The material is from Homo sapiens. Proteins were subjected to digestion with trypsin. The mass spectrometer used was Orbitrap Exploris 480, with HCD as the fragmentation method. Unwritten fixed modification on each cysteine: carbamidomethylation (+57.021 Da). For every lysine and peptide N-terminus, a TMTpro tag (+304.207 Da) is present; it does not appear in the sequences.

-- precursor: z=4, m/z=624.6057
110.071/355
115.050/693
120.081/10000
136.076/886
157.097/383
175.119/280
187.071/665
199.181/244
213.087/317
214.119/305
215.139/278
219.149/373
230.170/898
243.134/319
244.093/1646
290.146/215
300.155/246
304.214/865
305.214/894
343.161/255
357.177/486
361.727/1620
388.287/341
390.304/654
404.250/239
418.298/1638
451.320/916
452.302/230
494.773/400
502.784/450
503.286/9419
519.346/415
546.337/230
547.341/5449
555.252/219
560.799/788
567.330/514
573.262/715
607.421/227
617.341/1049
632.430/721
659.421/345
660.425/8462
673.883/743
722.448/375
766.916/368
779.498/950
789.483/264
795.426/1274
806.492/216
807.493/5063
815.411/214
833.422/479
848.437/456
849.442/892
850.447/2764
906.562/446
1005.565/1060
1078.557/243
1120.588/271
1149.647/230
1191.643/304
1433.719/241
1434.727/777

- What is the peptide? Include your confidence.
  IELFVGGELIDPADDRK
Estimated confidence: very high, 99%
Lower-ranked matches: n/a

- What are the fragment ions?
  int(GG) 115.050
imm F 120.081
int(VG) 157.097
int(GE) 187.071
int(DP) 213.087
int(VGG) 214.119
int(EL-CO) 215.139
int(EL) 243.134
int(GGE) 244.093
int(GEL) 300.155
y2(2+) 304.214
cleaved tag 305.214
int(VGGE) 343.161
int(GGEL) 357.177
y3(2+) 361.727
a1 390.304
b1 418.298
y1 451.320
y6-NH3(2+) 494.773
y6(2+) 503.286
a2 519.346
b2 547.341
int(PADDR) 555.252
y7(2+) 560.799
y2 607.421
y8(2+) 617.341
a3 632.430
b3 660.425
y9(2+) 673.883
y3 722.448
y11(2+) 766.916
a4 779.498
b4-H2O 789.483
y12(2+) 795.426
b4 807.493
b5 906.562
y6 1005.565
y7 1120.588
b8 1149.647

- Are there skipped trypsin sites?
  The missed-cleavage count is 1, with no cut after R16.

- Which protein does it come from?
  Ubiquitin carboxyl-terminal hydrolase 9X (USP9X, Q93008), residues 932 to 948.

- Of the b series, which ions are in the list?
  b1, b2, b3, b4, b5 and b8.

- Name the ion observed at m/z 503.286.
  m/z 503.286, ion y6(2+), the last 6 residues (PADDRK), charge 2+.